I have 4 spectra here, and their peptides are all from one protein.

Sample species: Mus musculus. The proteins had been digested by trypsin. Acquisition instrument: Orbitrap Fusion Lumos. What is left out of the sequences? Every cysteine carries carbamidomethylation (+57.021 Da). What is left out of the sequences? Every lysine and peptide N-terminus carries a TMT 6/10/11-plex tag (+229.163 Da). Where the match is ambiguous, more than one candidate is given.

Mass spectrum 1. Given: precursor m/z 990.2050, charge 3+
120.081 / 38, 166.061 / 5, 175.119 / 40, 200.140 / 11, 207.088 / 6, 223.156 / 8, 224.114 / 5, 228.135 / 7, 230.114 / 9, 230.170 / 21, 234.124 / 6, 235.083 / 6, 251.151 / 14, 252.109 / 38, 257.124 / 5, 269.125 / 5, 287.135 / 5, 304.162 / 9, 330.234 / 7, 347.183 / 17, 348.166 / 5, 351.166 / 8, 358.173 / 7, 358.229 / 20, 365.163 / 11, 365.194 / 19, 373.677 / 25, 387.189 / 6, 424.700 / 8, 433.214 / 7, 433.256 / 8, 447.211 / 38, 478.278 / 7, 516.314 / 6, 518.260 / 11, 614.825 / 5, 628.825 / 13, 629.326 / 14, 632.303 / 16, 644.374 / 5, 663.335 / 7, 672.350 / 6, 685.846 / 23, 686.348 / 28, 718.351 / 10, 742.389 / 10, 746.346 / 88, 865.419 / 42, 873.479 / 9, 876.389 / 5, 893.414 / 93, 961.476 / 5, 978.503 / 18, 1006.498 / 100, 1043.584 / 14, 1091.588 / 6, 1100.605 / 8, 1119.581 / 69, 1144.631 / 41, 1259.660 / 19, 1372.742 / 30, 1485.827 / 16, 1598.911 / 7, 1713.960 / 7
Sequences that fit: {"QCNNFLLHNLILDTGITQQLVER": "99%"}
Explained peaks: 1006.498 = b_6, 893.414 = b_5, 746.346 = b_4, 1119.581 = b_7, 865.419 = a_5, 1144.631 = y_10, 175.119 = y_1, 120.081 = imm F, 252.109 = int HN, 1372.742 = y_12, 686.348 = b_9++ M+1, 685.846 = b_9++, 230.170 = cleaved tag, 358.229 = b_1, 365.194 = int LHN, 1259.660 = y_11, 978.503 = a_6, 1485.827 = y_13, 632.303 = b_3, 251.151 = int LH, 1043.584 = y_9, 629.326 = b_8++ M+1, 628.825 = b_8++, 518.260 = b_2, 200.140 = int NL-CO, 718.351 = a_4, 742.389 = b_10++, 873.479 = y_7, 304.162 = y_2, 230.114 = int TQ, 223.156 = int LH-CO, 478.278 = int LLHN, 330.234 = a_1, 1598.911 = y_14, 358.173 = int TQQ, 228.135 = int NL, 1091.588 = a_7, 387.189 = int LDTG, 516.314 = y_4, 876.389 = b_5-NH3, 257.124 = int QQ, 224.114 = int HN-CO, 644.374 = y_5, 287.135 = y_2-NH3

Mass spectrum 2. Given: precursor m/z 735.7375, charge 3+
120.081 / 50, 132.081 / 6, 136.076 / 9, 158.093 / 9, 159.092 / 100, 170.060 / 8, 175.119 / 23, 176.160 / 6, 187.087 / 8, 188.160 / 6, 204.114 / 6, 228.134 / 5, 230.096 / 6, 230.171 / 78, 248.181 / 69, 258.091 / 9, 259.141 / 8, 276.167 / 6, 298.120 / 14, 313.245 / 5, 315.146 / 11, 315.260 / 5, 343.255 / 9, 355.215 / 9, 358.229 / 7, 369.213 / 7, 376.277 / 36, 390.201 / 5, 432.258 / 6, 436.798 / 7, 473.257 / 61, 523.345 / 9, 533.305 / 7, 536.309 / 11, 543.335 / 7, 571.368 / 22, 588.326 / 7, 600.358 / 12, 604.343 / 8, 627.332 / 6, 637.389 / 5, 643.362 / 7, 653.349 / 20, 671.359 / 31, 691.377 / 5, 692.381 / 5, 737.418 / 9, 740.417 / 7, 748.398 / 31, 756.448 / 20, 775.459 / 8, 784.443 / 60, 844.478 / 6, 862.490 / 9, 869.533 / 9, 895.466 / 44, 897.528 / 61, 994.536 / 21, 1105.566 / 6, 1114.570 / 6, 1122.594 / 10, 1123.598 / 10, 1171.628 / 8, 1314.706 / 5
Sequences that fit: {"QDPTLLWQVFGSATGVTR": "99%"}
Explained peaks: 159.092 = imm W, 230.171 = cleaved tag, 897.528 = b_6, 473.257 = b_2, 784.443 = b_5, 120.081 = imm F, 895.466 = y_9, 748.398 = y_8, 671.359 = b_4, 175.119 = y_1, 994.536 = y_10, 653.349 = b_4-H2O, 756.448 = a_5, 315.146 = int WQ, 1123.598 = y_11 M+1, 1122.594 = y_11, 869.533 = a_6, 158.093 = y_1-NH3, 259.141 = y_2-NH3, 604.343 = y_6, 533.305 = y_5, 358.229 = b_1, 643.362 = a_4, 276.167 = y_2, 1105.566 = y_11-NH3, 432.258 = y_4, 228.134 = int QV, 691.377 = y_7

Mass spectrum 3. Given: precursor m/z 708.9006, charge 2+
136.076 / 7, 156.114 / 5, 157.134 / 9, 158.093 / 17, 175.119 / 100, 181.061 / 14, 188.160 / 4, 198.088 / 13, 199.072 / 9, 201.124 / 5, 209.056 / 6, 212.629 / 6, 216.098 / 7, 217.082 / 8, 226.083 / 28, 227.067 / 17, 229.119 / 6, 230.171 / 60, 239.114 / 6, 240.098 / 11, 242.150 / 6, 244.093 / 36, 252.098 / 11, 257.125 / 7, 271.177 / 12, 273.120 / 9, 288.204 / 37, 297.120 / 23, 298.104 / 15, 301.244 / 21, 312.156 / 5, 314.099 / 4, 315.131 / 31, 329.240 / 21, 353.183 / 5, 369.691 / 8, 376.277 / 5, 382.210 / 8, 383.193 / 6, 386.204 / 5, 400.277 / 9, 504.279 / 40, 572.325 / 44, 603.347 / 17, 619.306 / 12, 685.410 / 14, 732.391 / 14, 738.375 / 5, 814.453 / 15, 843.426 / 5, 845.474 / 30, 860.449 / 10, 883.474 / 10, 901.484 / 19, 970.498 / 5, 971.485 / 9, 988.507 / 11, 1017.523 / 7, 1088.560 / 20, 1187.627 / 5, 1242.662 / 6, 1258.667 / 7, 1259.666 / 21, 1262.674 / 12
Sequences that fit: {"VAGDIESLLDR": "99%"}
Explained peaks: 175.119 = y_1, 230.171 = cleaved tag, 572.325 = b_4, 244.093 = int AGD, 845.474 = y_7, 301.244 = a_1, 329.240 = b_1, 1088.560 = y_10, 901.484 = b_7, 603.347 = y_5, 158.093 = y_1-NH3, 814.453 = b_6, 732.391 = y_6, 685.410 = b_5, 883.474 = b_7-H2O, 273.120 = y_2-NH3, 400.277 = b_2, 1017.523 = y_9, 386.204 = y_3-NH3

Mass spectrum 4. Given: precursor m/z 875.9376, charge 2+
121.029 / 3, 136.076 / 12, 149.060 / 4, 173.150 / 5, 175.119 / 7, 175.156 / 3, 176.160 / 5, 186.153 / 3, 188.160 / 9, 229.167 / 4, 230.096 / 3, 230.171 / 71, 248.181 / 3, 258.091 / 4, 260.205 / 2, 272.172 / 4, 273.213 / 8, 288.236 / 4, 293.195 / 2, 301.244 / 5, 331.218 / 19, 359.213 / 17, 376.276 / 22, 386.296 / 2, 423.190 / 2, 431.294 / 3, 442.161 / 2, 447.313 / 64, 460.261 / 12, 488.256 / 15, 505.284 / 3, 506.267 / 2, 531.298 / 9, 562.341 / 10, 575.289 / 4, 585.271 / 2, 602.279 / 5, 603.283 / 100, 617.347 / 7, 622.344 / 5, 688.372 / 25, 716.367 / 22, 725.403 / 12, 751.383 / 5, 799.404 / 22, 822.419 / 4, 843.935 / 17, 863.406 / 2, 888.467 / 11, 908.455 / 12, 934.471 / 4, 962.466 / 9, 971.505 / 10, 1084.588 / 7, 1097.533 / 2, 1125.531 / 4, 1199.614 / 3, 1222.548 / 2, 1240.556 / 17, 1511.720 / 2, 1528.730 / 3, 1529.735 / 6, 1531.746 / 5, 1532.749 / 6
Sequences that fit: {"EEDIM(ox)YYDAK": "99%"}
Explained peaks: 603.283 = b_3, 230.171 = cleaved tag, 447.313 = y_2, 688.372 = a_4, 799.404 = b_5-CH4SO, 716.367 = b_4, 376.276 = y_1, 331.218 = a_1, 359.213 = b_1, 1240.556 = b_8-CH4SO, 843.935 = prec-CH4SO++, 488.256 = b_2, 725.403 = y_4, 460.261 = a_2, 136.076 = imm Y, 888.467 = y_5, 562.341 = y_3, 971.505 = y_6-CH4SO, 962.466 = b_6-CH4SO, 1084.588 = y_7-CH4SO, 1125.531 = b_7-CH4SO, 575.289 = a_3, 1199.614 = y_8-CH4SO, 863.406 = b_5, 442.161 = int YYD, 585.271 = b_3-H2O

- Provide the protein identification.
  Voltage-dependent calcium channel subunit alpha-2/delta-2 (Cacna2d2, Q6PHS9).

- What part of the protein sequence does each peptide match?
  VAGDIESLLDR (122-132), EEDIMYYDAK (159-168), QDPTLLWQVFGSATGVTR (244-261), QCNNFLLHNLILDTGITQQLVER (724-746).

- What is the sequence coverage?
  5% coverage, from 62 of 1154 residues.